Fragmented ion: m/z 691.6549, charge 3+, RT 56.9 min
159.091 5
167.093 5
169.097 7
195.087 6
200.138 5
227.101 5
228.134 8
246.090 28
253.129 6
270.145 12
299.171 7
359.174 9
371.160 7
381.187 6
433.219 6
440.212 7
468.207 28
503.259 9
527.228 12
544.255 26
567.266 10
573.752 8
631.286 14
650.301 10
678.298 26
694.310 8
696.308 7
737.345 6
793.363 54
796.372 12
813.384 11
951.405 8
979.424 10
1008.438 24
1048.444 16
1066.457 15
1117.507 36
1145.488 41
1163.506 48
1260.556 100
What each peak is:
  159.091 immonium W
  167.093 internal GH-CO
  169.097 internal PA
  195.087 internal GH
  200.138 internal NL-CO
  227.101 internal EP
  228.134 internal NL
  246.090 b2
  253.129 y2
  270.145 internal PAT
  299.171 internal LGQ
  359.174 b3
  381.187 y4
  468.207 internal PPSGE
  527.228 b5-NH3
  544.255 b5
  567.266 y5
  678.298 y6-H2O
  696.308 y6
  793.363 y7
  796.372 b8-NH3
  813.384 b8
  979.424 y9
  1048.444 y10-H2O
  1066.457 y10
  1145.488 y11-H2O
  1163.506 y11
  1260.556 y12
Top hit: MNLGQPATPPSGEPEWAGHP
Reliability: firm
Formula: C91H133N25O29S
Precursor mass error: +0.3 ppm
Explained intensity: 79%
Cleavages seen: 12 of 19
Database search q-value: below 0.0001
Protein: 3-phytase (SMACR_08881, A0A8S9A3P7)
Protein positions: 517-536
Species: Sordaria macrospora
Observed mass: 2071.943 Da

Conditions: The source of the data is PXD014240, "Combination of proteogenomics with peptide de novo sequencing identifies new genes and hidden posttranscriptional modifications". Sample from Sordaria macrospora. Conditions of this sample: strain: R19027 (wild type); genotype: wild type; genome: PRJNA391581; material: mycelium; time: 7 days; medium: BMM liquid medium; method: trypsin digestion, pH 8. The digest was prepared with trypsin.